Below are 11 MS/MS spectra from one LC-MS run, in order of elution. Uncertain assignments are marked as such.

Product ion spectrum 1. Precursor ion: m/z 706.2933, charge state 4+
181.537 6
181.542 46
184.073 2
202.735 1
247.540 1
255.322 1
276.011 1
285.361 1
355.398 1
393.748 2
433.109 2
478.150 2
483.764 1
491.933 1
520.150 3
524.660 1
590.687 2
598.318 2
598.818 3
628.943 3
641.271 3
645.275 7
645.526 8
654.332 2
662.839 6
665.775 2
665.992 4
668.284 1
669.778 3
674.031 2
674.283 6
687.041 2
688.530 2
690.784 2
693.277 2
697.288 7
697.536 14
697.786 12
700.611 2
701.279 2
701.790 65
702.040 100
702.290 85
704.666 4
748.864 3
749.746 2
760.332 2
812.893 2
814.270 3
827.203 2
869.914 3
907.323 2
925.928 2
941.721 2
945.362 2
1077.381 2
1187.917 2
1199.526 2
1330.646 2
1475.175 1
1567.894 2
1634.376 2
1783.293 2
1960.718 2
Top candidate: EDGNEEDKENQGDETQGQQPPQRR and a calcium ion in place of two protons (+37.947 Da), position not fixed by the fragments 40%
Annotation: 478.150: b8++; 483.764: y8++; 590.687: b10-H2O++; 598.318: y10++; 654.332: y11-NH3++; 662.839: y11++; 665.992: y17+++; 701.790: p-H2O++++; 702.040: p-NH3++++; 702.290: p-NH3++++ M+1; 748.864: y13++; 749.746: b13++; 812.893: y14++; 814.270: b14++; 827.203: b7; 869.914: y15++; 925.928: y16-NH3++

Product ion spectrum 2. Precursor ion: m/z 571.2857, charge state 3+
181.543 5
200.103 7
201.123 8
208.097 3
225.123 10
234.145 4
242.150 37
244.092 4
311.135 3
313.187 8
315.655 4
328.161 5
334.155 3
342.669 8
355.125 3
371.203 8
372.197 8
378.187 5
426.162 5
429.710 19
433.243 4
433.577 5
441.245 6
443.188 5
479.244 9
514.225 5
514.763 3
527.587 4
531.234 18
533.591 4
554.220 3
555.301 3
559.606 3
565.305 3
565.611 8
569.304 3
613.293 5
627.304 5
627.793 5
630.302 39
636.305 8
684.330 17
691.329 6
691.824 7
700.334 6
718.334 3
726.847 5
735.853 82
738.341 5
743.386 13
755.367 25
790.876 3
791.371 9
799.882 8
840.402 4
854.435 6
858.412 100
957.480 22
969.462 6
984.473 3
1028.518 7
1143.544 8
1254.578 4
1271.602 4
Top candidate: LQAQQDAVN[Deamidated]IVC[Carbamidomethyl]HSK 99%
Formula: C71H118N22O25S | Residues the ladder does not order: S14-K15
Annotation: 200.103: internal QA; 225.123: b2-NH3; 234.145: y2; 242.150: b2; 244.092: internal QD; 313.187: b3; 315.655: y5++; 328.161: internal QAQ; 371.203: y3; 372.197: y6++; 429.710: y7++; 441.245: b4; 443.188: internal AQQD; 479.244: y8++; 514.763: y9++; 531.234: y4; 533.591: y14+++; 565.611: p-NH3+++; 569.304: b5; 627.304: y11-H2O++; 627.793: y11-NH3++; 630.302: y5; 636.305: y11++; 684.330: b6; 691.329: y12-H2O++; 691.824: y12-NH3++; 700.334: y12++; 726.847: y13-H2O++; 735.853: y13++; 738.341: b7-NH3; 743.386: y6; 755.367: b7; 790.876: y14-H2O++; 791.371: y14-NH3++; 799.882: y14++; 840.402: y7-H2O; 854.435: b8; 858.412: y7; 957.480: y8; 969.462: b9; 1028.518: y9; 1143.544: y10; 1254.578: y11-NH3; 1271.602: y11

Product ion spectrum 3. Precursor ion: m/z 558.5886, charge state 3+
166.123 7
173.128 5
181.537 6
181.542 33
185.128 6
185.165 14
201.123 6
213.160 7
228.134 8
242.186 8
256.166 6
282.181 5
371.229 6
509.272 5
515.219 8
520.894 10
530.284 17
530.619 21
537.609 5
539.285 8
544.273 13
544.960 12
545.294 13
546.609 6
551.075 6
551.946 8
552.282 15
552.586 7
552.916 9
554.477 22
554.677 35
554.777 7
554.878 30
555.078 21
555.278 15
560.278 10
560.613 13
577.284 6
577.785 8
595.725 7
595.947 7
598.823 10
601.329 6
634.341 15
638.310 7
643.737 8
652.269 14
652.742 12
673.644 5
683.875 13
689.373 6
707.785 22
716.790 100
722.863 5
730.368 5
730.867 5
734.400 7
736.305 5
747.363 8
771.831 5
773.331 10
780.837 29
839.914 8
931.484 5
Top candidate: LKEIYENMAPGENK + a calcium ion in place of two protons (+37.947 Da) (site open) 30%
Annotation: 242.186: b2; 371.229: b3; 520.894: y13+++; 544.273: y5; 552.586: p-H2O+++; 552.916: p-NH3+++; 595.725: y10++; 652.269: y11++; 707.785: y12-H2O++; 716.790: y12++; 771.831: y13-H2O++; 780.837: y13++

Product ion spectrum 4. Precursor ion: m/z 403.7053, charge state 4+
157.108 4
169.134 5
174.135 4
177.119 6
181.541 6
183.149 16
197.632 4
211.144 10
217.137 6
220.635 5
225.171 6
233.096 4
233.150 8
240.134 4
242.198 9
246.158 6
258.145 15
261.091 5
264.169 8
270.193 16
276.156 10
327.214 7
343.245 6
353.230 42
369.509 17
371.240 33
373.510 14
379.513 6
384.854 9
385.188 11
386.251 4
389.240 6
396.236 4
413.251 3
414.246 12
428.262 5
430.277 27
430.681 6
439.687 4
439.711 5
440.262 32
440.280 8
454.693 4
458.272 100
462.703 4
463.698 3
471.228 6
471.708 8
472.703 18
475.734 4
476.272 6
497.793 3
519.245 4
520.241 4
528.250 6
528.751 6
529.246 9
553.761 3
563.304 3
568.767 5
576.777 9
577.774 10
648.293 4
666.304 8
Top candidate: RITSPLMEPSSIEK with an aluminium ion in place of three protons (+23.958 Da); the site is not settled 90%
Annotation: 177.119: b3-H2O++; 183.149: internal PL-CO; 211.144: internal PL; 220.635: b4-H2O++; 242.198: a2; 258.145: y2-H2O; 270.193: b2; 276.156: y2; 343.245: a3; 353.230: b3-H2O; 371.240: b3; 389.240: y3; 430.277: a4; 440.262: b4-H2O; 458.272: b4; 463.698: y8-H2O++; 472.703: y8++; 476.272: y4; 520.241: y9-H2O++; 529.246: y9++; 563.304: y5; 568.767: b10++; 577.774: y10++

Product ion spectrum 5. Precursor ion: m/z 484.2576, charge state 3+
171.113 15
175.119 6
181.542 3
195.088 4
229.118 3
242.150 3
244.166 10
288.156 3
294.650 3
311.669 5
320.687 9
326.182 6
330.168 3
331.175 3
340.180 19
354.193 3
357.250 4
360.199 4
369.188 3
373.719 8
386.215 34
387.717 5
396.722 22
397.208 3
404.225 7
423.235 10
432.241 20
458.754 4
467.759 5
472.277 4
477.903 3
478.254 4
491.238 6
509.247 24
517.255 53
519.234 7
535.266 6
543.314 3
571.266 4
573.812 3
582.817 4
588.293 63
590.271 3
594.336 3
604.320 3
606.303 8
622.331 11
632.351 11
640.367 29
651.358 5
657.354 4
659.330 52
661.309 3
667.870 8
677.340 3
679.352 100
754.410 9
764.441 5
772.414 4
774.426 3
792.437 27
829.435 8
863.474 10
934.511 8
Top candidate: HGGSLGLGLAAMGT[Dehydrated]AR 85%
Formula: C61H103N21O18S | Residues the ladder does not order: G3-G6, G13-A15
Annotation: 171.113: internal LG; 175.119: y1; 195.088: b2; 242.150: internal GLA; 294.650: y6++; 311.669: b7++; 330.168: y7++; 331.175: b8-H2O++; 340.180: b8++; 369.188: y4-NH3; 386.215: y4; 387.717: b9-H2O++; 396.722: b9++; 423.235: b10-H2O++; 432.241: b10++; 458.754: b11-H2O++; 467.759: b11++; 478.254: p-H2O+++; 491.238: b6-H2O; 509.247: b6; 517.255: y5; 571.266: y6-NH3; 588.293: y6; 594.336: a7; 604.320: b7-H2O; 622.331: b7; 651.358: a8; 657.354: y15++; 659.330: y7; 679.352: b8; 754.410: y8-H2O; 764.441: a9; 772.414: y8; 774.426: b9-H2O; 792.437: b9; 829.435: y9; 863.474: b10; 934.511: b11

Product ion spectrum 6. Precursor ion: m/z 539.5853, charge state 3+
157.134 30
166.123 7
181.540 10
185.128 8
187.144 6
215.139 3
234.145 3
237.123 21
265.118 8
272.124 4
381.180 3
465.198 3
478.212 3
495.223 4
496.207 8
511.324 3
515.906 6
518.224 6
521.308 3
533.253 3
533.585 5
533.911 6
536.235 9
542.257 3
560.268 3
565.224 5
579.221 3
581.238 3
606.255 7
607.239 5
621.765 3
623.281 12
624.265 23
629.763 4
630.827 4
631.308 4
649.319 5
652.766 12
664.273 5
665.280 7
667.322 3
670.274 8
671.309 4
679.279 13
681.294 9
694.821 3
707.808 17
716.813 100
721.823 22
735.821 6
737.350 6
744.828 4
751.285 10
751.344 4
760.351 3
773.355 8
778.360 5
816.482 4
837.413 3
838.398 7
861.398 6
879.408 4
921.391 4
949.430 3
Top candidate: none found

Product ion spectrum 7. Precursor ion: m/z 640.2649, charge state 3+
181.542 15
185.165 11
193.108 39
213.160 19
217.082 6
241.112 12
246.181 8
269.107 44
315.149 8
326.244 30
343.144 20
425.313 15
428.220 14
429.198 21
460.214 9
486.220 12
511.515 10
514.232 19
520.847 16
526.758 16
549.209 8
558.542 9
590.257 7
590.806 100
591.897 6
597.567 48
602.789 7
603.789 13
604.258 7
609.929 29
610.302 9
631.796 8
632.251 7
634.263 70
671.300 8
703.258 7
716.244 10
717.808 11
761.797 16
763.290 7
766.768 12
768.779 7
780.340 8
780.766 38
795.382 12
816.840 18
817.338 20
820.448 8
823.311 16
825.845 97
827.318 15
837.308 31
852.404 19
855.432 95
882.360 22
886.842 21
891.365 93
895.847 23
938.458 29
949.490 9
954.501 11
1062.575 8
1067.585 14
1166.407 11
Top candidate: not identified

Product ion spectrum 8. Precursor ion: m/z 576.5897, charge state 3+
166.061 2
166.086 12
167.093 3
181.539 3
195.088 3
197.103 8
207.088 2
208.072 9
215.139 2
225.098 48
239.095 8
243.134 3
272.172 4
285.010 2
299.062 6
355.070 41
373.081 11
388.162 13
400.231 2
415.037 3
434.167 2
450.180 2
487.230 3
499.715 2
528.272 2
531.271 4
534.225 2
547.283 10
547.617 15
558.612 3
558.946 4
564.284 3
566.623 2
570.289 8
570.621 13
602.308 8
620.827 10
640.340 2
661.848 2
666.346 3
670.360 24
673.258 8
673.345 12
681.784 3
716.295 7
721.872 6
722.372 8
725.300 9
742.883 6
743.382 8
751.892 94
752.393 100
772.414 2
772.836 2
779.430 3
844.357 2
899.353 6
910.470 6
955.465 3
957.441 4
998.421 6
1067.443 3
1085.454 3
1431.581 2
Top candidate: FSHDADPEVSYNSIF 90%
Formula: C78H106N18O27 | Residues the ladder does not order: F1-D6, P7-E8, Y11-N12
Annotation: 166.086: y1; 450.180: b8++; 499.715: b9++; 534.225: b10-H2O++; 673.258: b6; 681.784: b12++; 716.295: b13-H2O++; 725.300: b13++; 772.836: b14-H2O++; 899.353: b8; 998.421: b9; 1067.443: b10-H2O; 1085.454: b10; 1431.581: b13-H2O

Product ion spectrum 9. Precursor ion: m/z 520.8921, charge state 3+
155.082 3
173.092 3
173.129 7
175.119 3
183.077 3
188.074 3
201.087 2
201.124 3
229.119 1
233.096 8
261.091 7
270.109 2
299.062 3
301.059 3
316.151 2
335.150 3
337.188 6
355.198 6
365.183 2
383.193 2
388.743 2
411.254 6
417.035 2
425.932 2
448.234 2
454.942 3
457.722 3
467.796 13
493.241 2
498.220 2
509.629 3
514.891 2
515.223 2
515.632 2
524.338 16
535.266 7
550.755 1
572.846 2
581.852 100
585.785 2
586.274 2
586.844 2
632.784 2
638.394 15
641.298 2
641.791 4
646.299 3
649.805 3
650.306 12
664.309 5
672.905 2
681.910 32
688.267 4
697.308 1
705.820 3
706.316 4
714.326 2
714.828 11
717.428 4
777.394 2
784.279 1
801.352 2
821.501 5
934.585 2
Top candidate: MEEADALIESLC[Carbamidomethyl]R plus an aluminium ion in place of three protons (+23.958 Da), site not determined 75%
Annotation: 175.119: y1; 233.096: a2; 261.091: b2; 335.150: y2; 448.234: y3; 457.722: y7++; 493.241: y8++; 514.891: p-H2O+++; 515.223: p-H2O+++ M+1; 535.266: y4; 550.755: y9++; 586.274: y10++; 641.791: y11-H2O++; 688.267: y5; 706.316: y12-H2O++; 801.352: y6

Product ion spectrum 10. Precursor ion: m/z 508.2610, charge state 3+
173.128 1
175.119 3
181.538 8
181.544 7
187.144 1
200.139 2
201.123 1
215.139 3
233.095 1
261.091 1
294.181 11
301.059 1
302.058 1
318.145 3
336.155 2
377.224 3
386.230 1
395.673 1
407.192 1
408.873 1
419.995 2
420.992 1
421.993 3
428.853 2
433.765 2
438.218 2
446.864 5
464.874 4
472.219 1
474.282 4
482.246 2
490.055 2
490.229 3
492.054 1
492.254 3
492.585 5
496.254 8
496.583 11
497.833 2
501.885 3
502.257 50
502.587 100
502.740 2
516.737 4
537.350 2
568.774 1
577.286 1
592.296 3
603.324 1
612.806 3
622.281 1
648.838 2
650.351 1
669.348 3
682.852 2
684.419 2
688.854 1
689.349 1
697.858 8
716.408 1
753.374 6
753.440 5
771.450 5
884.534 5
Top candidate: none found

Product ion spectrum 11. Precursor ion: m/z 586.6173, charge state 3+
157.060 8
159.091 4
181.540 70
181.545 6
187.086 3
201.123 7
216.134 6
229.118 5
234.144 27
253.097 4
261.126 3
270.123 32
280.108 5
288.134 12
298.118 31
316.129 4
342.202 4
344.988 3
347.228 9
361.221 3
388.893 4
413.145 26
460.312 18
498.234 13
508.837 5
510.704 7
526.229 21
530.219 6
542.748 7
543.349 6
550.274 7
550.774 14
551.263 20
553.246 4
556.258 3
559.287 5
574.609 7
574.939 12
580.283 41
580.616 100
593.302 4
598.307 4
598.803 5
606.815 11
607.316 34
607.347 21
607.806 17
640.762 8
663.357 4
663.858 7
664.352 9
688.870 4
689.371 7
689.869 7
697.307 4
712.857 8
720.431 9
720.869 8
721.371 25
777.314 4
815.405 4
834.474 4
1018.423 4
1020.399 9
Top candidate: EWDLLNENIM[Oxidation]LLSK with an aluminium ion in place of three protons (+23.958 Da); the site is not settled 90%
Annotation: 159.091: imm W; 201.123: internal LS; 216.134: y2-H2O; 229.118: internal DL; 234.144: y2; 261.126: internal IM[Oxidation]; 288.134: a2; 298.118: b2-H2O; 316.129: b2; 342.202: internal DLL; 347.228: y3; 413.145: b3-H2O; 460.312: y4; 526.229: b4-H2O; 542.748: y9-NH3++; 543.349: y5-CH4SO; 551.263: y9++; 580.616: p-H2O+++; 598.803: y10-H2O++; 607.347: y5; 607.806: y10++; 664.352: y11++; 712.857: y12-H2O++; 720.431: y6; 834.474: y7; 1020.399: b8-H2O

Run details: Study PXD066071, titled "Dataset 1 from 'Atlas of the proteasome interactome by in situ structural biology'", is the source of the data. Biological source: Homo sapiens. In situ photo-crosslinking (SDA, UV) of HCT116 cells with a tagged proteasome subunit, followed by pull-down and crosslinking mass spectrometry to map proteasome interactions. These runs are size-exclusion fractions of enriched crosslinked peptides from the 26S proteasome, measured with a BoxCar method. Cells crosslinked with SDA and UV, streptavidin pull-down, TEV elution, digestion; peptides fractionated by size exclusion (Superdex 30) then SCX; Orbitrap Eclipse, BoxCar acquisition, optional FAIMS. The protease used was trypsin. Instrument: Orbitrap Eclipse.